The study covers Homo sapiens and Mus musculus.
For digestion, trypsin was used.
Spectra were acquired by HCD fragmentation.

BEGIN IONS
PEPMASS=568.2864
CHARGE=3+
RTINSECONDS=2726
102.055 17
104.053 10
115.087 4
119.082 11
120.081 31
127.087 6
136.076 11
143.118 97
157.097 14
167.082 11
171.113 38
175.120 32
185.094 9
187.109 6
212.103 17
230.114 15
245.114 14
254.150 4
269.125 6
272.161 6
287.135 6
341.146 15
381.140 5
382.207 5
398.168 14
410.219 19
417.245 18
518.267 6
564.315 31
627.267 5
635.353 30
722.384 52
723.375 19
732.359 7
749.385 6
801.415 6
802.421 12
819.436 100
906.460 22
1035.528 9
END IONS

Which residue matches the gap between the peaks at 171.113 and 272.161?
The match is threonine (T): gap 101.048, residue mass 101.048.

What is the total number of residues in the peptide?
A total of 16 residues.

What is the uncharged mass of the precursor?
Applying (m/z − 1.00728) × 3 yields 1701.837 Da.

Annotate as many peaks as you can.
102.055	Imm-E
120.081	Imm-F
143.118	a2
157.097	internal SP-CO
167.082	internal SP-H2O
171.113	b2
175.120	y1
185.094	internal SP
212.103	internal PN
230.114	internal TQ
254.150	b3-H2O
269.125	internal GPN
272.161	b3
287.135	y2-NH3
341.146	internal PNE
382.207	b4-H2O
398.168	internal GPNE
410.219	y7 2+
417.245	y3
564.315	y4
635.353	y5
722.384	y6
819.436	y7
906.460	y8

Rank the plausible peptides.
GITQGPNESPSAFLER - 99%

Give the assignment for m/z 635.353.
The ion at m/z 635.353 is y5, corresponding to the last 5 residues (AFLER), charge 1+.